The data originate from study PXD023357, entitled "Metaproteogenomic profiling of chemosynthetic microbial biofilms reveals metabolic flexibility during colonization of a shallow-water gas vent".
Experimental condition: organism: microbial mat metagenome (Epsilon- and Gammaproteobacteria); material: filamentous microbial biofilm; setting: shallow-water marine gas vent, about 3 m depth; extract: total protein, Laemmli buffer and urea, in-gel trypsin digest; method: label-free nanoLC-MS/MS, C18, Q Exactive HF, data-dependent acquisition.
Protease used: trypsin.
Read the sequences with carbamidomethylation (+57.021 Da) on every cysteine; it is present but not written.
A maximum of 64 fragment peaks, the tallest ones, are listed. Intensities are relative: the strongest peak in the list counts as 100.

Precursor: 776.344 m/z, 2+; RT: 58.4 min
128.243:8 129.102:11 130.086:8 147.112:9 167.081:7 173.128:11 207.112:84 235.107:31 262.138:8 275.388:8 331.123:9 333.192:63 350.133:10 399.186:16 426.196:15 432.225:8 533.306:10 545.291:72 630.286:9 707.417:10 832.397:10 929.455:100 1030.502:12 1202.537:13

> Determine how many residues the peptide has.
Residues: 15.

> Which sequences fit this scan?
SFDGDTPTGEPSVDK
Probability correct: 0.99

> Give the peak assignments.
y1-H2O at 129.102, y1-NH3 at 130.086, y1 at 147.112, a2 at 207.112, b2 at 235.107, y2 at 262.138, b3 at 350.133, internal-PSVD at 399.186, y5 at 545.291, y8 at 832.397, y9 at 929.455, y10 at 1030.502

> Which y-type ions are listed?
y1, y2, y5, y8, y9 and y10.

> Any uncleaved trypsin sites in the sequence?
Zero missed sites.

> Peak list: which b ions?
b2 and b3.